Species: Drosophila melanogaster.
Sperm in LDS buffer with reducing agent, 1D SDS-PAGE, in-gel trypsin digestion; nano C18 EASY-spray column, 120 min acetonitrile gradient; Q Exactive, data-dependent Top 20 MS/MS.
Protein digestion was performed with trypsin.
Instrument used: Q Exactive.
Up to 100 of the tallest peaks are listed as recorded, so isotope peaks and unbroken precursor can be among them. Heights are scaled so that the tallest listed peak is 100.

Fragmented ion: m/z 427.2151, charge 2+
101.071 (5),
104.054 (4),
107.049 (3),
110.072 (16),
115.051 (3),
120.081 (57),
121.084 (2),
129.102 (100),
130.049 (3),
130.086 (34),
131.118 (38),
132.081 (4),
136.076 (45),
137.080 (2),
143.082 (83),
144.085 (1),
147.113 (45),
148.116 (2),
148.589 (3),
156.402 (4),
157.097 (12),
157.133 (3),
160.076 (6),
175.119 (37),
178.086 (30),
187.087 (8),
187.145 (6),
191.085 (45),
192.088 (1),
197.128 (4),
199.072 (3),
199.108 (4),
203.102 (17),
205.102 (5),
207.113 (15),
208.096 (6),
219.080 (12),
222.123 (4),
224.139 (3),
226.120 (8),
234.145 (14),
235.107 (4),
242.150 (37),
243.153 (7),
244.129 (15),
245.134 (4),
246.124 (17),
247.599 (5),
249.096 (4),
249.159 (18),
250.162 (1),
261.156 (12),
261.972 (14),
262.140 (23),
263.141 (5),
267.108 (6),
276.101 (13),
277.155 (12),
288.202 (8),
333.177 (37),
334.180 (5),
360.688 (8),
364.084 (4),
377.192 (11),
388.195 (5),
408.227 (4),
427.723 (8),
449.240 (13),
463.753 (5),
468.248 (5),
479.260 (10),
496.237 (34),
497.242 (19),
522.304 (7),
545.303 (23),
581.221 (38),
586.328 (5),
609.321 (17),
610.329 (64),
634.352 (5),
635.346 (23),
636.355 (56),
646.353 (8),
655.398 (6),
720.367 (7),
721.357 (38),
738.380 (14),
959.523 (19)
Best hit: SMGVAFNK - 99%
Modifications: none
Elemental formula: C37H60N10O11S
Monoisotopic mass: 852.4164 Da
Matched intensity: 27%
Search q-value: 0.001
Organism: Drosophila melanogaster
Residues whose order the peaks leave open: S1-M2
Fragment annotation: 147.113 -> y1 | 261.156 -> y2 | 408.227 -> y3 | 479.260 -> y4 | 635.346 -> y6 | 219.080 -> b2 | 276.101 -> b3 | 129.102 -> y1-H2O | 130.086 -> y1-NH3 | 244.129 -> y2-NH3 | 191.085 -> a2 | 104.054 -> M immonium | 120.081 -> F immonium | 121.084 -> F immonium iso1 | 148.116 -> y1 iso1 | 192.088 -> a2 iso1 | 245.134 -> y2-NH3 iso1